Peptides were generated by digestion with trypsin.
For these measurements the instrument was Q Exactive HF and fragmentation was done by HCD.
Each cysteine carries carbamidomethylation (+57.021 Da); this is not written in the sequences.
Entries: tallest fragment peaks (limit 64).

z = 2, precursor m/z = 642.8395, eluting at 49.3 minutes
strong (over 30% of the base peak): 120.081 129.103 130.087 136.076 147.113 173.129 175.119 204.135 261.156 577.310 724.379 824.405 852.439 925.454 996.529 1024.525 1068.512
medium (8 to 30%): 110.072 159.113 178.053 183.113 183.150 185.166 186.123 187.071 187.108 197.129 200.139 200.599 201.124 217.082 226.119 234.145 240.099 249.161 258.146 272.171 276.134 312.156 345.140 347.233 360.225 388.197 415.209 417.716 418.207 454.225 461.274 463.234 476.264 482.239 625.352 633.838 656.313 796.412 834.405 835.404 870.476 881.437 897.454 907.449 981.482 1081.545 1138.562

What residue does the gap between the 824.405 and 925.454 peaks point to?
A residue mass of 101.048, that of threonine (T), matches the observed gap of 101.049.

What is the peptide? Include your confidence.
- (-17.03)-QFRPSGPATVGGK [99%]

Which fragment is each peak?
y1 (147.113), y2 (204.135), y3 (261.156), y4 (360.225), y5 (461.274), y10 (870.476), b3 (415.209), b6 (656.313), b8 (824.405), b9 (925.454), b9^2+ (463.234), b10 (1024.525), b11 (1081.545), b12 (1138.562), y1-H2O (129.103), y1-NH3 (130.087), y2-H2O (186.123), y2-NH3 (187.108), y6-NH3^2+ (258.146), b9-H2O (907.449), b9-H2O^2+ (454.225), a8 (796.412), a9 (897.454), a10 (996.529), p-H2O^2+ (633.838), int TV-CO (173.129), int TV-H2O (183.113), int TV (201.124), int GPA (226.119), imm F (120.081)

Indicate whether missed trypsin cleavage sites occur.
None.

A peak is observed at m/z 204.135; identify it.
That peak, m/z 204.135, is y2: the last 2 residues (GK), charge 1+.

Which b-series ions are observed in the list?
b3, b6, b8, b9, b10, b11 and b12.